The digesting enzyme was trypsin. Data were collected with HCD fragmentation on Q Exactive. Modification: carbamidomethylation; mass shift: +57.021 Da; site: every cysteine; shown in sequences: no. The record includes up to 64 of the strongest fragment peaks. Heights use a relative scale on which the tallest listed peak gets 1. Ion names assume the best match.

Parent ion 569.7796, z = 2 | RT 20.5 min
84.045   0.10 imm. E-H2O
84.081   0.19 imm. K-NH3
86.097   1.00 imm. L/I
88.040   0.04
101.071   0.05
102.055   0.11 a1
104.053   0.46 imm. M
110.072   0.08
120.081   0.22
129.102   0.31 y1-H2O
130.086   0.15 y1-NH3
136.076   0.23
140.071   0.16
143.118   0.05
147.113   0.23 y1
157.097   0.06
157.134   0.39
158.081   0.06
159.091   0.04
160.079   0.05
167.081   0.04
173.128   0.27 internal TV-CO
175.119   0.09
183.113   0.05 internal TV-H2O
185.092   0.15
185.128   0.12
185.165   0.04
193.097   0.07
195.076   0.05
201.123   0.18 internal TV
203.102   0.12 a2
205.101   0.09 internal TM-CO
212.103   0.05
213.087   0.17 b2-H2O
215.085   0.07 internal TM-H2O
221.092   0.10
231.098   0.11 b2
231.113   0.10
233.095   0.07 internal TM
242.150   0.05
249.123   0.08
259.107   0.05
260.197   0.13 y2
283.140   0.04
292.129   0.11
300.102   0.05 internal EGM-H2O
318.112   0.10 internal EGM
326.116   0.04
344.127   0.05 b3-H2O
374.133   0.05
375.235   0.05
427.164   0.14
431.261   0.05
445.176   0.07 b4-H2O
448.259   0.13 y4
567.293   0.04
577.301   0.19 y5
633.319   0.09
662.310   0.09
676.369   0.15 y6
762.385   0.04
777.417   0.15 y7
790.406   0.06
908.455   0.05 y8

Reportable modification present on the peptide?
The answer is no.

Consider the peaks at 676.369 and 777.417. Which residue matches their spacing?
Observed difference: 101.048. Matching residue: threonine (T). Residue mass: 101.048.

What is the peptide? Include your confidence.
ETMTVEGMIK (99%)

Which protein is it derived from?
6-carboxy-5,6,7,8-tetrahydropterin synthase (DWZ50_19615, A0A415RYV8, Mediterraneibacter gnavus), residues 121 to 130.

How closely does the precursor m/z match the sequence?
The theoretical value, m/z 569.7778, yields a relative error of +3.2 ppm.

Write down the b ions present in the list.
b2.

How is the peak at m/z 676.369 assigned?
The peak at m/z 676.369 belongs to y6, i.e. the last 6 residues (VEGMIK), charge 1+.